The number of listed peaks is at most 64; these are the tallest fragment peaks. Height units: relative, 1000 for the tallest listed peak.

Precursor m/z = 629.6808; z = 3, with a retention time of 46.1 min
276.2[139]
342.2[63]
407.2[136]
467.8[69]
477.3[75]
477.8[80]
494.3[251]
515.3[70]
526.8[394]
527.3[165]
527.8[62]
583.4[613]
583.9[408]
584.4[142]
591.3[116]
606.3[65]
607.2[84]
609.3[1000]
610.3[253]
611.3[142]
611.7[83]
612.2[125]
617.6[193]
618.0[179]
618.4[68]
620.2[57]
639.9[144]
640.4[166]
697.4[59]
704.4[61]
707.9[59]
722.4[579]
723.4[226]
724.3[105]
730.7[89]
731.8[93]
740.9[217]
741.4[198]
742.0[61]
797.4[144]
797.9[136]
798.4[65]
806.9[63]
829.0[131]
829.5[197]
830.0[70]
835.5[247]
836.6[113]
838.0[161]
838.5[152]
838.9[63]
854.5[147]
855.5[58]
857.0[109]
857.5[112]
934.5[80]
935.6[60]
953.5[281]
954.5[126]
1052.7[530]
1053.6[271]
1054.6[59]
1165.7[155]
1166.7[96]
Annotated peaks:
276.2,y(2)
342.2,b(3)
407.2,y(3)
467.8,y(8)²⁺
494.3,y(4)
526.8,b(10)²⁺
583.4,b(11)²⁺
591.3,y(5)-H2O
609.3,y(5)
610.3,y(5) 13C
639.9,b(12)²⁺
640.4,b(6)
697.4,b(13)²⁺
704.4,y(6)-H2O
707.9,y(13)-H2O²⁺
722.4,y(6)
723.4,y(6) 13C
740.9,b(14)²⁺
829.0,y(15)-H2O²⁺
835.5,y(7)
836.6,y(7) 13C
838.0,y(15)²⁺
854.5,b(8)
855.5,b(8) 13C
857.0,b(16)²⁺
934.5,y(8)
953.5,b(9)
954.5,b(9) 13C
1052.7,b(10)
1053.6,b(10) 13C
1165.7,b(11)
1166.7,b(11) 13C
Putative IDs: {"LVELGQDVVVLLDSMTR": "99%"}
Elemental formula: C82H143N21O27S | Calculated monoisotopic mass: 1886.0183 Da | Share of listed intensity explained: 66% | Backbone bonds with an ion: 12 of 16 | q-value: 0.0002 | From protein: Transcription termination factor Rho (rho, B7GTV2) | Protein positions: 513-529 | Protein's organism: Bifidobacterium longum | Precursor neutral mass: 1886.021 Da

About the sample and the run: Organisms in this study: Bifidobacterium longum subsp. infantis and Bifidobacterium longum subsp. infantis ATCC 15697 = JCM 1222 = DSM 20088. Experimental condition: strain: ATCC 15697 (UMA 272); material: cells; medium: modified MRS with L-cysteine 0.03% only; time: mid-exponential phase. Cleavage enzyme: trypsin. What were the spectra measured on? Orbitrap Fusion. Fragments were measured at unit resolution, so match them within 0.5 m/z.